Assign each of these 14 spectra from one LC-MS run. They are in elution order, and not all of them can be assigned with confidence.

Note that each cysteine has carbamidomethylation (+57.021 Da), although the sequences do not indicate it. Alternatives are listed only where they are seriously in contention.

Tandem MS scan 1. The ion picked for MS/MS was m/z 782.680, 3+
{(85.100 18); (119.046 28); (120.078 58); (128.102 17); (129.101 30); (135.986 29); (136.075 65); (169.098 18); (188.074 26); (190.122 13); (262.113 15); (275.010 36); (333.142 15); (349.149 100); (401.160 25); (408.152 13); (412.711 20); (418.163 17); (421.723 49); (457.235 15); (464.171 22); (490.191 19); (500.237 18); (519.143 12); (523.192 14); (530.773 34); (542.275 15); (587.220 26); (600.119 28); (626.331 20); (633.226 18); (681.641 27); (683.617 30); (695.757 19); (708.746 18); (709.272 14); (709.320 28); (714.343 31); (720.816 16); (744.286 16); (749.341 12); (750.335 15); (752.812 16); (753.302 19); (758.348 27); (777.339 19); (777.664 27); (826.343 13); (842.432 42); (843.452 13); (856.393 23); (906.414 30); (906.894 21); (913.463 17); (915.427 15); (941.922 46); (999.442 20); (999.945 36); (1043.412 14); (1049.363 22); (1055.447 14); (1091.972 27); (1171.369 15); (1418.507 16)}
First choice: YGQDATNVGDEGGFAPNIQENK and a sodium ion in place of a proton (+21.982 Da), position not fixed by the fragments (tentative)
Labelled peaks: imm(F) at 120.078 | y1-H2O at 129.101 | imm(Y) at 136.075 | b3 at 349.149 | y7-H2O++ at 412.711 | y7++ at 421.723 | y8++ at 457.235 | b4 at 464.171 | y4-H2O at 500.237 | y9++ at 530.773 | y13++ at 720.816 | y14++ at 749.341 | y7 at 842.432 | y17++ at 906.414 | y8 at 913.463 | y18++ at 941.922 | y19++ at 999.442 | y19++ M+1 at 999.945 | b10 at 1043.412 | y21++ at 1091.972

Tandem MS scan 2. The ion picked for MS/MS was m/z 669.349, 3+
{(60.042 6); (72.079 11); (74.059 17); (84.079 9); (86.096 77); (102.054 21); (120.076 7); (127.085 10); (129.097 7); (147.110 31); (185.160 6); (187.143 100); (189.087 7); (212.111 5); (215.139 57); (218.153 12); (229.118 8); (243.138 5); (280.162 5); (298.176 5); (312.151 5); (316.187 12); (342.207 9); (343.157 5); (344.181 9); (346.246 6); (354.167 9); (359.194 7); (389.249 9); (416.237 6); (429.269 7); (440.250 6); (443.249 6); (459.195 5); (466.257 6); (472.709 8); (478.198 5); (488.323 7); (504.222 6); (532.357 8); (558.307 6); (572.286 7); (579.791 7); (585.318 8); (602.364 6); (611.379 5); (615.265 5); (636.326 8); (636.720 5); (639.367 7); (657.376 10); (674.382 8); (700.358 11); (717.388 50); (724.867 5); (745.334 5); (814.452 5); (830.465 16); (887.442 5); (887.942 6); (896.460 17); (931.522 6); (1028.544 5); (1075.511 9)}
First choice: TITLEVESSDTIDNVK(carb)AK (fairly confident)
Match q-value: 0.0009
Labelled peaks: imm(V) at 72.079 | y1++ at 74.059 | imm(K-NH3) at 84.079 | imm(L/I) at 86.096 | imm(E) at 102.054 | y1 at 147.110 | a2 at 187.143 | b2 at 215.139 | y2 at 218.153 | internal-EV at 229.118 | b3-H2O at 298.176 | b3 at 316.187 | internal-IDN at 343.157 | internal-TLE at 344.181 | y6++ at 359.194 | y3 at 389.249 | b4 at 429.269 | internal-TLEV at 443.249 | y8++ at 466.257 | y4 at 488.323 | b5 at 558.307 | y5 at 602.364 | b6-H2O at 639.367 | b6 at 657.376 | y6-NH3 at 700.358 | y6 at 717.388 | y13++ at 724.867 | y7 at 830.465 | y16-H2O++ at 887.442 | y16-NH3++ at 887.942 | y16++ at 896.460 | y8 at 931.522 | y9-H2O at 1028.544 | b10 at 1075.511

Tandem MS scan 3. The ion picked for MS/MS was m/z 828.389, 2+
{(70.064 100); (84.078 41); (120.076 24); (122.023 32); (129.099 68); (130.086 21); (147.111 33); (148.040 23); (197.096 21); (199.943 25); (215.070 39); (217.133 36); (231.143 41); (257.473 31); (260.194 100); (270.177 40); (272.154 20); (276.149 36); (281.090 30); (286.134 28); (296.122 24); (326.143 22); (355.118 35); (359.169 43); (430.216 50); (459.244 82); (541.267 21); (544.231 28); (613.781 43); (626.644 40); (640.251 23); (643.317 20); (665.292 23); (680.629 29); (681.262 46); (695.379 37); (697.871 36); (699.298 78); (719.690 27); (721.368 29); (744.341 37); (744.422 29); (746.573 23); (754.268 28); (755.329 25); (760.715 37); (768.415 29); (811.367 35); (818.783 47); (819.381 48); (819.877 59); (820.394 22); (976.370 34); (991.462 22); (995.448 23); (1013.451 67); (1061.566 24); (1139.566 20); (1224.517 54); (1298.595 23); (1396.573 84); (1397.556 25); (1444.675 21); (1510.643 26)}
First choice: NPFGQVPAFEDGDLK with a sodium ion in place of a proton (+21.982 Da); the site is not settled (tentative)
Labelled peaks: imm(P) at 70.064 | y1-NH3 at 130.086 | y1 at 147.111 | y2 at 260.194 | b3 at 359.169 | b6 at 643.317 | y6-NH3 at 681.262 | parent-H2O++ at 819.381 | parent-NH3++ at 819.877 | y9-H2O at 995.448 | y9 at 1013.451 | b11 at 1224.517 | b13 at 1396.573 | y13 at 1444.675

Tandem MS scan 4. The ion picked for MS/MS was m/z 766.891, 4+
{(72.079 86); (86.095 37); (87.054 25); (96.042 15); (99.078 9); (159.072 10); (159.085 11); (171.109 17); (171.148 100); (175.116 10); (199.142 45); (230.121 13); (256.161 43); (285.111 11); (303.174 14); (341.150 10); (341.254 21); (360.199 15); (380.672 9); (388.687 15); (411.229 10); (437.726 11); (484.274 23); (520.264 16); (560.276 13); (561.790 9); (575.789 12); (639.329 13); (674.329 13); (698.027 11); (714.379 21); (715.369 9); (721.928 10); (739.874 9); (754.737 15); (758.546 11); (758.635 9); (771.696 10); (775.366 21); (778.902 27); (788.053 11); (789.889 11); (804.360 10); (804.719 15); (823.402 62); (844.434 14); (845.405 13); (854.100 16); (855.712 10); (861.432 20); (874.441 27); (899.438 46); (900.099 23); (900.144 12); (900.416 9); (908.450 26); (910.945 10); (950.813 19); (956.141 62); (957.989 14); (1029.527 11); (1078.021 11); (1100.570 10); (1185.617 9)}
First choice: not identified

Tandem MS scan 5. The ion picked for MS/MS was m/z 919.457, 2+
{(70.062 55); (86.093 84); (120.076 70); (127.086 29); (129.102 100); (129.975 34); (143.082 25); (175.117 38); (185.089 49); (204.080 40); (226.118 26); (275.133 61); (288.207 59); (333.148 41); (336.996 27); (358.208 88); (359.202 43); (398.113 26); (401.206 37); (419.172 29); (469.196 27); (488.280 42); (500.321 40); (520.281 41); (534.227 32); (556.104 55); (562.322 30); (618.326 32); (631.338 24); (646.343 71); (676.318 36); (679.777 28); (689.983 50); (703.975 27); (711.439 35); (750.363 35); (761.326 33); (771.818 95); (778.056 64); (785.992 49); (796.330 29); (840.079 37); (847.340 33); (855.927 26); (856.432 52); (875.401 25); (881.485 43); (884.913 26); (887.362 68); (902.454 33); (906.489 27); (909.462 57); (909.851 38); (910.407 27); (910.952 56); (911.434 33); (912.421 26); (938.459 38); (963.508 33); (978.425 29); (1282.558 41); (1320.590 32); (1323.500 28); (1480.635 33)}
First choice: (fo)-VFDKDQNGFISAAELR (tentative)
Labelled peaks: imm(L/I) at 86.093 | y1 at 175.117 | b2 at 275.133 | y2 at 288.207 | y4 at 488.280 | y6 at 646.343 | b6 at 761.326 | y15++ at 855.927 | y15++ M+1 at 856.432 | b7 at 875.401 | y8 at 906.489 | parent-NH3++ at 910.952 | y9 at 963.508

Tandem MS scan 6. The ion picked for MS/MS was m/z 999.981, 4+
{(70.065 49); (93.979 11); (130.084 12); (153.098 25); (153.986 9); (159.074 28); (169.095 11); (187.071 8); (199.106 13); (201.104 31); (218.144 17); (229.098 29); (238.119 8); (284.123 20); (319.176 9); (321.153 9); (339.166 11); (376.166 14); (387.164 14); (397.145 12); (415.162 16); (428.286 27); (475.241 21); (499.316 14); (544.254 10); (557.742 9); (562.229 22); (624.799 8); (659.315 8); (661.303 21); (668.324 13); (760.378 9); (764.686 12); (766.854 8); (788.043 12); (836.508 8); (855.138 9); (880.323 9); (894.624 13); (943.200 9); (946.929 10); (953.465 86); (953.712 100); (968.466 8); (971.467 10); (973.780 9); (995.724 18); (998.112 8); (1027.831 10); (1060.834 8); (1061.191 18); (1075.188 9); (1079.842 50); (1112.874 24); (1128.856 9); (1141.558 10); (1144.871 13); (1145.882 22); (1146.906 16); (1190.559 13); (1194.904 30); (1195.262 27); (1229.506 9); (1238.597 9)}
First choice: DAPMFVVGVNEHEYKPELNVVSNASCTTNCLAPLAK with a sodium ion in place of a proton (+21.982 Da); the site is not settled (tentative)
Labelled peaks: imm(P) at 70.065 | y1-NH3 at 130.084 | a2 at 159.074 | b2 at 187.071 | b3 at 284.123 | internal-PMF at 376.166 | b4 at 415.162 | y4 at 428.286 | y5 at 499.316 | b5 at 562.229 | y11++ at 624.799 | y12-H2O++ at 659.315 | b6 at 661.303 | y12++ at 668.324 | b7 at 760.378 | y34++++ at 953.465 | y34++++ M+1 at 953.712 | parent-NH3++++ at 995.724 | y27+++ at 1027.831 | y28+++ at 1060.834 | y29+++ at 1079.842 | y30+++ at 1112.874 | y31+++ at 1145.882 | b32+++ at 1190.559 | y32+++ at 1194.904 | y33+++ at 1238.597

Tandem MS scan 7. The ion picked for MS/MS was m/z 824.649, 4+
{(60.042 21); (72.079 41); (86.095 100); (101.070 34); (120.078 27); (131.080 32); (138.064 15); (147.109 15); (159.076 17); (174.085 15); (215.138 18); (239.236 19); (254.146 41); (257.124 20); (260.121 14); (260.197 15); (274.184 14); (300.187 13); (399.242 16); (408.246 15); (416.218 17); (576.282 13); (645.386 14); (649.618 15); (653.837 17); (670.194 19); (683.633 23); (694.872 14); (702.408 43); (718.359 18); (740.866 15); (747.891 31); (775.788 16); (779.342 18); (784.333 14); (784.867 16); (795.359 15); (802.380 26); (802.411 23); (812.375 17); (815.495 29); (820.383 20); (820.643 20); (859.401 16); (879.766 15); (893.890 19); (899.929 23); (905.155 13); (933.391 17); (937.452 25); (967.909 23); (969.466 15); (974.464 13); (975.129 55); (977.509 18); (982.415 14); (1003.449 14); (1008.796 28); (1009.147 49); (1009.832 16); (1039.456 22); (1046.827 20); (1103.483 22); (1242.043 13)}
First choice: GTLTDGTVFDSSYDRNDPIQFELGTGQVIK plus a sodium ion in place of a proton (+21.982 Da), site not determined (tentative)
Labelled peaks: imm(V) at 72.079 | imm(L/I) at 86.095 | imm(Q) at 101.070 | a2 at 131.080 | b2 at 159.076 | b3-H2O at 254.146 | y2 at 260.197 | y8-H2O++ at 399.242 | y8++ at 408.246 | y6 at 645.386 | y7 at 702.408 | y8 at 815.495 | parent-NH3++++ at 820.383 | y26+++ at 975.129 | b18++ at 982.415 | y27+++ at 1008.796

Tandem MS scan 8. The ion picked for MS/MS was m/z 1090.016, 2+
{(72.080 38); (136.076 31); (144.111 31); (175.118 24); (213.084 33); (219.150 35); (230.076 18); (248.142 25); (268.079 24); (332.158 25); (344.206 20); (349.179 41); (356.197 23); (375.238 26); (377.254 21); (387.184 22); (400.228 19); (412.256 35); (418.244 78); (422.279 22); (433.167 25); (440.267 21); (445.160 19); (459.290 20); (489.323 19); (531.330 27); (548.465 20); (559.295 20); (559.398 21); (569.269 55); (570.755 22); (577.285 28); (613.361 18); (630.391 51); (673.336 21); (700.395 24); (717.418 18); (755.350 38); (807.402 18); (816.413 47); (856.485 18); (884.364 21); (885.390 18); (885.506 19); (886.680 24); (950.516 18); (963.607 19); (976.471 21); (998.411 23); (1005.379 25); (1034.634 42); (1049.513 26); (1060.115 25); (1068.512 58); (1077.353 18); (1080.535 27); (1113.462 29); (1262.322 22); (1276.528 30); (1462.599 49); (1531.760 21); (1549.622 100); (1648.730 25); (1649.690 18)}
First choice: FVK(carb)LVSWYDNEWGYSSR (fairly confident)
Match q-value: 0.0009
Labelled peaks: imm(V) at 72.080 | imm(Y) at 136.076 | y1 at 175.118 | a2 at 219.150 | internal-DN at 230.076 | y3-NH3 at 332.158 | y3 at 349.179 | b3-H2O at 400.228 | b3 at 418.244 | b4 at 531.330 | y5 at 569.269 | b5-NH3 at 613.361 | b5 at 630.391 | b6-NH3 at 700.395 | b6 at 717.418 | y6 at 755.350 | b7-H2O at 885.506 | y9 at 1113.462 | y10 at 1276.528 | y11 at 1462.599 | y12 at 1549.622 | y13 at 1648.730

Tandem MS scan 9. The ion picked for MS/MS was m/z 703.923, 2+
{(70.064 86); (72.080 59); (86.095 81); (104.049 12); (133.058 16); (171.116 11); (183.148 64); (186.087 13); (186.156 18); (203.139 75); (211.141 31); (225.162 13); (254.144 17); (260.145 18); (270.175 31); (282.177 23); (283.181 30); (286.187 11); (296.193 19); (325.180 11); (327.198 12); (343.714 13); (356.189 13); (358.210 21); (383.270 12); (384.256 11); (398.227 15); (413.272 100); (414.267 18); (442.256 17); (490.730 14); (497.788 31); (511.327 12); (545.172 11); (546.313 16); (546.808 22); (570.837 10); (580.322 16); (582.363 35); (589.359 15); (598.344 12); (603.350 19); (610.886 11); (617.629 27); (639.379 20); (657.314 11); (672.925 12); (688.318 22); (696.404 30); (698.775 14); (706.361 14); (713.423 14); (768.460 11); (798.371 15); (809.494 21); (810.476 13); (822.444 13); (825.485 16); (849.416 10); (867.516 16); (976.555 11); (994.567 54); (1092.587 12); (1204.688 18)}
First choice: VAVLGAAGGIGQPLAL (confident)
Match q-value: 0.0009
Labelled peaks: imm(P) at 70.064 | imm(V) at 72.080 | imm(L/I) at 86.095 | b2 at 171.116 | internal-GQ at 186.087 | y2 at 203.139 | b4 at 383.270 | y4 at 413.272 | b6 at 511.327 | b7 at 582.363 | b8 at 639.379 | b9 at 696.404 | y8 at 768.460 | b10 at 809.494 | y9 at 825.485 | b12-H2O at 976.555 | b12 at 994.567 | b14 at 1204.688

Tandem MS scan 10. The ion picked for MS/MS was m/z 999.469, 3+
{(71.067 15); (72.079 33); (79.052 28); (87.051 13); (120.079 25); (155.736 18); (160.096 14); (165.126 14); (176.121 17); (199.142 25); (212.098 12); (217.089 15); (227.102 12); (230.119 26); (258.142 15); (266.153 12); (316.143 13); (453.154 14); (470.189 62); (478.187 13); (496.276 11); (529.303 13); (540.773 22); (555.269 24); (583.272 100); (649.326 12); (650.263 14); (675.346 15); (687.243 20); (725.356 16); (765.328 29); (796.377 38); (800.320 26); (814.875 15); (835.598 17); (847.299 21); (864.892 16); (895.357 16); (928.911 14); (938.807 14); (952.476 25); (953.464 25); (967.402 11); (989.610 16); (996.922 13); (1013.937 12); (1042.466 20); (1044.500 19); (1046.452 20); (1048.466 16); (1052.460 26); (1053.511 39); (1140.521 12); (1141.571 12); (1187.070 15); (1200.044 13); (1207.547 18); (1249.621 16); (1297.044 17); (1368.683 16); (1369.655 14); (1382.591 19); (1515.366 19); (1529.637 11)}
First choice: NPEEIPWGESGADFVVESTGVFTDK(carb)DK (doubtful); alternatively NPEEIPWGESGADFVVESTGVFTDKDK(carb) (doubtful)
Labelled peaks (first sequence): imm(V) at 72.079 | imm(F) at 120.079 | b4-NH3 at 453.154 | b4 at 470.189 | b5 at 583.272 | y5 at 649.326 | y13-H2O++ at 725.356 | y6 at 796.377 | y8 at 952.476 | b9 at 1052.460 | y9 at 1053.511 | y22++ at 1207.547 | y12 at 1368.683 | b13 at 1382.591 | b14 at 1529.637

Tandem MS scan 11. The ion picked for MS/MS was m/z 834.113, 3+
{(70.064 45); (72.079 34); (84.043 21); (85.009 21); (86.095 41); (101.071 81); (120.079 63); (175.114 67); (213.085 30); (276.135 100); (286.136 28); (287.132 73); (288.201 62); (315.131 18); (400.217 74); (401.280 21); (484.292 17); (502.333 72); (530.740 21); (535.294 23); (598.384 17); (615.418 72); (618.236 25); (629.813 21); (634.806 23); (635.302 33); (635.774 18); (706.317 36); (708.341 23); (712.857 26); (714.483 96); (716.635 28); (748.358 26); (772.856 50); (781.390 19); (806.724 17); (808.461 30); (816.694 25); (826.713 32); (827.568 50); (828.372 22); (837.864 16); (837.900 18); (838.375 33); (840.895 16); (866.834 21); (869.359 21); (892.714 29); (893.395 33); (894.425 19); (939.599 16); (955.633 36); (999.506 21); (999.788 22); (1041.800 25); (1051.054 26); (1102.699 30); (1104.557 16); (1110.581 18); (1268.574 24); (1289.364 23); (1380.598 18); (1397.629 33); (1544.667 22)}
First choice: TGKLPDPASTDNAEFQIVLTIIR with an M+1 precursor (tentative); alternatively TGKLPDPASTDN(deam)AEFQIVLTIIR (doubtful)
Labelled peaks (first sequence): imm(P) at 70.064 | imm(V) at 72.079 | imm(E-H2O) at 84.043 | imm(L/I) at 86.095 | imm(Q) at 101.071 | imm(F) at 120.079 | y2 at 288.201 | y3 at 401.280 | y4 at 502.333 | y5-NH3 at 598.384 | y5 at 615.418 | b13++ at 634.806 | b13++ M+1 at 635.302 | y6 at 714.483 | b15++ at 772.856 | y7 at 827.568 | b16-NH3++ at 828.372 | y8 at 955.633 | b19++ at 999.506 | y9 at 1102.699 | b14-NH3 at 1380.598 | b14 at 1397.629

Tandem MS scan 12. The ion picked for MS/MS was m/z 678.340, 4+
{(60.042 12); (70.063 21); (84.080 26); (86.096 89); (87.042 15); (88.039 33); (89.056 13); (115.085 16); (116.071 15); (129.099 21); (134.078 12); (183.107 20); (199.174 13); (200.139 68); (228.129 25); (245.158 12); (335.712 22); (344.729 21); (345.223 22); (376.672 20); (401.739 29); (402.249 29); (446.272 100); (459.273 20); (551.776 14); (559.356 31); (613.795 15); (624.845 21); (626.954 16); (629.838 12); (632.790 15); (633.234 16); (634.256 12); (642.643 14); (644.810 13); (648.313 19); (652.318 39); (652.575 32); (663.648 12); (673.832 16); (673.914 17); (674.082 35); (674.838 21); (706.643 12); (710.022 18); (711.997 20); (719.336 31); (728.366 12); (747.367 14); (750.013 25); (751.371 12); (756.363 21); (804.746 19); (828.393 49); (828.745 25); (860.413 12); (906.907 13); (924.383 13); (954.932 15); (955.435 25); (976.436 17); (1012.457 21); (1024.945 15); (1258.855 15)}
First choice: NLQDIIAILGMDELSEDDKLTVAR + a calcium ion in place of two protons (+37.947 Da) (site open) (doubtful)
Labelled peaks: imm(K-NH3) at 84.080 | imm(L/I) at 86.096 | imm(D) at 88.039 | a2 at 200.139 | b2 at 228.129 | y6-NH3++ at 335.712 | y3 at 345.223 | y7++ at 401.739 | y4 at 446.272 | y5 at 559.356 | y17+++ at 648.313 | parent-H2O++++ at 673.832 | parent-NH3++++ at 674.082 | y20+++ at 747.367 | y22+++ at 828.393 | y16-NH3++ at 906.907 | y8 at 955.435

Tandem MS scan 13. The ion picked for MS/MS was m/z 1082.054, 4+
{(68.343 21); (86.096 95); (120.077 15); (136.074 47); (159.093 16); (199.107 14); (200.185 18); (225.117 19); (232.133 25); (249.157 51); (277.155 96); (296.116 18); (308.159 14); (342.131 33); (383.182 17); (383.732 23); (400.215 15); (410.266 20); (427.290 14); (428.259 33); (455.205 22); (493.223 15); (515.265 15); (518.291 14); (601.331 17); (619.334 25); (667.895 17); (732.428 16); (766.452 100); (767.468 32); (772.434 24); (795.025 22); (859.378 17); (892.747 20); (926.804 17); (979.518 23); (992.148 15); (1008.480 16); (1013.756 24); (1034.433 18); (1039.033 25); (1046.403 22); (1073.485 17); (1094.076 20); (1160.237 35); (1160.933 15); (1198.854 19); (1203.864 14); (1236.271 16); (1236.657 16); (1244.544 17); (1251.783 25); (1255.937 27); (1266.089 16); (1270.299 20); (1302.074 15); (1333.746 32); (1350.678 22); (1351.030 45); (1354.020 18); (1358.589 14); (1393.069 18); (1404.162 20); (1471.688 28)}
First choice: LYIQTLDPADEDKFDFDILDTTTIWPEDLIPLQPVGR + a sodium ion in place of a proton (+21.982 Da) (site open) (tentative)
Labelled peaks: imm(L/I) at 86.096 | imm(Y) at 136.074 | imm(W) at 159.093 | a2 at 249.157 | b2 at 277.155 | internal-PED at 342.131 | y7++ at 383.732 | y4 at 428.259 | b4 at 518.291 | b5-H2O at 601.331 | b5 at 619.334 | b6 at 732.428 | y7 at 766.452 | y30+++ at 1160.237 | y32+++ at 1236.271 | y12 at 1333.746

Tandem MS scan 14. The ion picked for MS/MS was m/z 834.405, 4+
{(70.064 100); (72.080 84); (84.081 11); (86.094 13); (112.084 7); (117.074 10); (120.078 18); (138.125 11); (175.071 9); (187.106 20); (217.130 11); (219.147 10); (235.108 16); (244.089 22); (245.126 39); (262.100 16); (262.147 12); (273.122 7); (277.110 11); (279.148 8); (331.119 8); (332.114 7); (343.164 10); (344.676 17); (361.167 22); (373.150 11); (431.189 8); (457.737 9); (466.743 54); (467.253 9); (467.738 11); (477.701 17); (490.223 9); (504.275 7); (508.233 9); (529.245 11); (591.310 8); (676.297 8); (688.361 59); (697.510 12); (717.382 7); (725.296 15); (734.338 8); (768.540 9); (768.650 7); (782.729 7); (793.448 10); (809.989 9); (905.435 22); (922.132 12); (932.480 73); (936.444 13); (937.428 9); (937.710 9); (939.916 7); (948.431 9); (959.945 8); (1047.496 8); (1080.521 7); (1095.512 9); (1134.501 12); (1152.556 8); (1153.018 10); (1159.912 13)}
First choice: SSSVFDPFSLDVWDPFKDFSVPFPSELSR (tentative)
Labelled peaks: imm(P) at 70.064 | imm(V) at 72.080 | imm(K-NH3) at 84.081 | imm(L/I) at 86.094 | imm(F) at 120.078 | b2 at 175.071 | internal-SV at 187.106 | internal-FS at 235.108 | b3-H2O at 244.089 | y2-NH3 at 245.126 | b3 at 262.100 | y2 at 262.147 | b4-H2O at 343.164 | b4 at 361.167 | y8-H2O++ at 457.737 | y8++ at 466.743 | b5-H2O at 490.223 | y4 at 504.275 | b5 at 508.233 | y5 at 591.310 | y6 at 688.361 | y8 at 932.480

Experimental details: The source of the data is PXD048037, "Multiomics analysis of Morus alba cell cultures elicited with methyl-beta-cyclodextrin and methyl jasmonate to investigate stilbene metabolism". Source organism: Morus alba. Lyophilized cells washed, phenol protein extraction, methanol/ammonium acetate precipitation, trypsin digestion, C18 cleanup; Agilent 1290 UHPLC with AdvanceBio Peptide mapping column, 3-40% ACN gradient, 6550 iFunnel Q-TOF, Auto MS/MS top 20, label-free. The sample: material: suspension culture cells; extract: total protein, phenol extraction, tryptic digest. Proteolytic enzyme: trypsin. MS2 spectra: CID, acquired on 6550 iFunnel Q-TOF LC/MS.